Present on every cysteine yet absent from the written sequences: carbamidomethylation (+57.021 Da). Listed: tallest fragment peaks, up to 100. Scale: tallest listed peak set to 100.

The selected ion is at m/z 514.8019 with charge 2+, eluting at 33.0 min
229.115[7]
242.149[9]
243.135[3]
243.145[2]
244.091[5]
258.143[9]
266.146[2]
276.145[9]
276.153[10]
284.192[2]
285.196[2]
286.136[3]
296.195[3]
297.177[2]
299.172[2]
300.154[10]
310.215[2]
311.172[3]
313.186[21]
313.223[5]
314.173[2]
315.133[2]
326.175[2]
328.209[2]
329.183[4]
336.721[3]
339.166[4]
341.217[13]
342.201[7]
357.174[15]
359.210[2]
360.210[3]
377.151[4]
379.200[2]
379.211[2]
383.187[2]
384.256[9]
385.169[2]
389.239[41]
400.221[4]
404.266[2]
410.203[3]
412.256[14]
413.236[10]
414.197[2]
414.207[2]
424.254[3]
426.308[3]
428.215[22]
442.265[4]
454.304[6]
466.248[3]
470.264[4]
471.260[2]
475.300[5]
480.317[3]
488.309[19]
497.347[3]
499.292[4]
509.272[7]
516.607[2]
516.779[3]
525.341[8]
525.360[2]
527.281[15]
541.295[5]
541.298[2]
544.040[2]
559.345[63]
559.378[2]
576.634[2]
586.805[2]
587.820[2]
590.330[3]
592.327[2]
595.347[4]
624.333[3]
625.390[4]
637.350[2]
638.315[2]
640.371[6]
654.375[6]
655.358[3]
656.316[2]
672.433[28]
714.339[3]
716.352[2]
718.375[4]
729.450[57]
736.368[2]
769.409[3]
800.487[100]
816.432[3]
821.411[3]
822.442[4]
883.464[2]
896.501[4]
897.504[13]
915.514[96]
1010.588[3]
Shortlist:
1. IDAGIAVIEK: 0.99
PTMs: none
Monoisotopic mass: 1027.5914 Da
Precursor error: -2.1 ppm
Share of listed intensity explained: 68%
Cleavages seen: 8 of 9
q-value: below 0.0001
Peaks accounted for: 276.153 is y_2, 389.239 is y_3, 488.309 is y_4, 559.345 is y_5, 672.433 is y_6, 336.721 is y_6++, 729.450 is y_7, 800.487 is y_8, 915.514 is y_9, 229.115 is b_2, 300.154 is b_3, 357.174 is b_4, 470.264 is b_5, 541.298 is b_6, 640.371 is b_7, 258.143 is y_2-H2O, 328.209 is y_6-NH3++, 897.504 is y_9-H2O, 339.166 is b_4-H2O, 329.183 is a_4, 442.265 is a_5, 242.149 is internal-AGI, 243.135 is internal-IE, 244.091 is internal-DAG, 313.186 is internal-AGIA, 341.217 is internal-GIAV, 342.201 is internal-VIE, 413.236 is internal-AVIE

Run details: The sample under study is from Caulobacter vibrioides NA1000. Washed cell pellets lysed by pressure disruption with 0.01% SDS; FASP with DTT/iodoacetamide and overnight trypsin digestion; nanoElute C18 25 cm nano-LC coupled to timsTOF Pro, DDA-PASEF, Mascot search. Sample details: strain: NA1000; material: whole cells. Protease for the digest: trypsin. MS used: timsTOF Pro.